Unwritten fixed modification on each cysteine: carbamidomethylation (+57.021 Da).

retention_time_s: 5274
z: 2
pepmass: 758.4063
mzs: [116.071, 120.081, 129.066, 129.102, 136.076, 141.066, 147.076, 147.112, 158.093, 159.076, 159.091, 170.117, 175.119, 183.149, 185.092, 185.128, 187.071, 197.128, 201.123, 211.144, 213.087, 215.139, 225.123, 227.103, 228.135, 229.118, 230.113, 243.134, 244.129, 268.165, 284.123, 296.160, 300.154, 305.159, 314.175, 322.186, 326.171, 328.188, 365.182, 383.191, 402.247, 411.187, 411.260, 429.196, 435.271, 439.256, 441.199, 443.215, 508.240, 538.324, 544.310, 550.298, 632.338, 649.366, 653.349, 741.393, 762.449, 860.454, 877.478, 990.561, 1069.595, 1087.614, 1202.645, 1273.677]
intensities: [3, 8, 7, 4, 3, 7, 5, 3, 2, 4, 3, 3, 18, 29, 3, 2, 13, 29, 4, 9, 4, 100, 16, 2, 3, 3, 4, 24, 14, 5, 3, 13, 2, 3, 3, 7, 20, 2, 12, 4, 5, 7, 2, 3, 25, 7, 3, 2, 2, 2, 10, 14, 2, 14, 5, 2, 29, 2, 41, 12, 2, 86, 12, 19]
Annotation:
mz,ion
120.081,imm(F)
158.093,y1-NH3+
159.076,int. AD-CO
175.119,y1+
183.149,int. PI-CO
185.092,int. DP-CO
185.128,int. IA
187.071,int. AD
201.123,int. ID-CO
211.144,int. PI
213.087,int. DP
215.139,a2+
225.123,b2-H2O+
229.118,int. ID
243.134,b2+
284.123,int. ADP
296.160,b3-H2O+
300.154,int. IAD
305.159,y2-NH3+
314.175,b3+
322.186,y2+
326.171,int. DPI
328.188,int. DLV
411.187,b4-H2O+
429.196,b4+
435.271,y3+
439.256,int. PIDL
441.199,int. DPID
443.215,int. DLVD
508.240,b5-H2O+
538.324,int. PIDLV
544.310,y9++
550.298,y4+
632.338,y5-NH3+
649.366,y5+
653.349,int. PIDLVD
762.449,y6+
860.454,y7-NH3+
877.478,y7+
990.561,y8+
1069.595,y9-H2O+
1087.614,y9+
1202.645,y10+
1273.677,y11+
Sequences that fit:
#1 EIADPIDLVDIFR, 99%
Modifications: none
Elemental formula: C69H110N16O22
Calculated monoisotopic mass: 1514.7981 Da
Share of listed intensity explained: 83%
Bond coverage: 11 of 12
Organism: Phaeodactylum tricornutum
Observed mass: 1514.798 Da

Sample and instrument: The sample comes from Phaeodactylum tricornutum. Experimental condition: material: cells. Digestion protease: trypsin. Which instrument? Q Exactive Plus.